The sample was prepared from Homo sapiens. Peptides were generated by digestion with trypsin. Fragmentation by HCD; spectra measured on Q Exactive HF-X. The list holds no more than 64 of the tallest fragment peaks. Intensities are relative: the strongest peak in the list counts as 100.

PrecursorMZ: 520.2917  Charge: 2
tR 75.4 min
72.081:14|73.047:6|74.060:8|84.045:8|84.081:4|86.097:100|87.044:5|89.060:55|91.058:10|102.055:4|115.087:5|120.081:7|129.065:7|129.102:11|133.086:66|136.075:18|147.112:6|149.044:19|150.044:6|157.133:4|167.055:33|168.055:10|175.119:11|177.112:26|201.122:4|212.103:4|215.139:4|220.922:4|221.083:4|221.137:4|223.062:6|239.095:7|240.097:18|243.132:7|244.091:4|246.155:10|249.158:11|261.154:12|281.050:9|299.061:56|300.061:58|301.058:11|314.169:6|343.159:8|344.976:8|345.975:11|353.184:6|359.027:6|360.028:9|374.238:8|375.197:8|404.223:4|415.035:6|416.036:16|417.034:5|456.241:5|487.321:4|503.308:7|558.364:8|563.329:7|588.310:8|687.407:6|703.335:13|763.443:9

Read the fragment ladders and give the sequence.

The neutral mass of the precursor (m/z 520.2917, 2+) is 1038.569 Da.

y-ion ladder, read starting at the C-terminus, from H2O plus a proton (19.018):
y1 147.112: +128.094 = K
y2 261.154: +114.042 = N
y3 374.238: +113.084 = L/I
y4 487.321: +113.083 = L/I
y5 558.364: +71.043 = A
y6 687.407: +129.043 = E
From the last y ion to the whole peptide (MH+): 352.17 = unidentified residues

b series, N-terminal residue first, counted from a proton (1.007):
b ion 240.097: +239.090 = unidentified residues
b ion 353.184: +113.087 = L/I

What the steps support is {239.090}LEALLNK; they leave the rest open. Read L as L or I.

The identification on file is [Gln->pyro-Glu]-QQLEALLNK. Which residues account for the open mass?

[Gln->pyro-Glu]-QQ accounts for the 239.090 gap (calc. 239.091).
Total: 1038.571 Da calculated, 1038.569 Da from the precursor.

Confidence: 0.99
Labelled peaks: 84.045 [a1]; 84.081 [imm(K-NH3)]; 86.097 [imm(L/I)]; 102.055 [imm(E)]; 129.102 [y1-H2O]; 147.112 [y1]; 212.103 [a2]; 240.097 [b2]; 261.154 [y2]; 314.169 [LEA internal]; 353.184 [b3]; 374.238 [y3]; 487.321 [y4]; 558.364 [y5]; 687.407 [y6]